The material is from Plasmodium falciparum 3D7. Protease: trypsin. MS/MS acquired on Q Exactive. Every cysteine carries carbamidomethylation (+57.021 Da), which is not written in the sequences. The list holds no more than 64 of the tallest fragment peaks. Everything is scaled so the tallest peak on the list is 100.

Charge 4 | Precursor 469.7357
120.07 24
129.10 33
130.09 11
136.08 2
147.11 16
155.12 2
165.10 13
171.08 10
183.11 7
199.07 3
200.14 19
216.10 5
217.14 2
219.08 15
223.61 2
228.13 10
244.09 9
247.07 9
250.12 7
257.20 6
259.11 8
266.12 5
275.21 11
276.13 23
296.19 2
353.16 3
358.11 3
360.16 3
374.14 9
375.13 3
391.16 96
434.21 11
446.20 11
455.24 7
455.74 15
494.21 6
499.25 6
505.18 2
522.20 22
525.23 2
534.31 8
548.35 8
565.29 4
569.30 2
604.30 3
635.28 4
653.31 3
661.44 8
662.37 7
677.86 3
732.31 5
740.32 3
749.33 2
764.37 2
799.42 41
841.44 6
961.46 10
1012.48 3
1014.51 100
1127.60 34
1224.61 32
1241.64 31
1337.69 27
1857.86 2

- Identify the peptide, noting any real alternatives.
  FQDMLNISQHQCVKK, 0.99

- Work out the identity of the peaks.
  129.10	y1-H2O
130.09	y1-NH3
147.11	y1
200.14	internal-LN-CO
216.10	internal-SQ
219.08	internal-DM-CO
228.13	internal-LN
244.09	internal-QD
247.07	internal-DM
257.20	y2-H2O
259.11	b2-NH3
266.12	internal-QH
275.21	y2
276.13	b2
353.16	internal-SQH
360.16	internal-DML
374.14	b3-NH3
375.13	internal-QDM
391.16	b3
455.74	y7-NH3(2+)
494.21	a4
499.25	y8-NH3(2+)
505.18	b4-NH3
522.20	b4
525.23	internal-HQCV
534.31	y4
635.28	b5
662.37	y5
677.86	y11(2+)
732.31	b6-NH3
749.33	b6
799.42	y6
1014.51	y8
1127.60	y9
1224.61	y10-NH3
1241.64	y10
1337.69	y11-NH3

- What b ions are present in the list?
  b2, b3, b4, b5 and b6.

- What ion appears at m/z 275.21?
  m/z 275.21 = y2; the last 2 residues (KK), charge 1+.

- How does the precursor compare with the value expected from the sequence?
  Expected m/z 469.7356; deviation +0.3 ppm.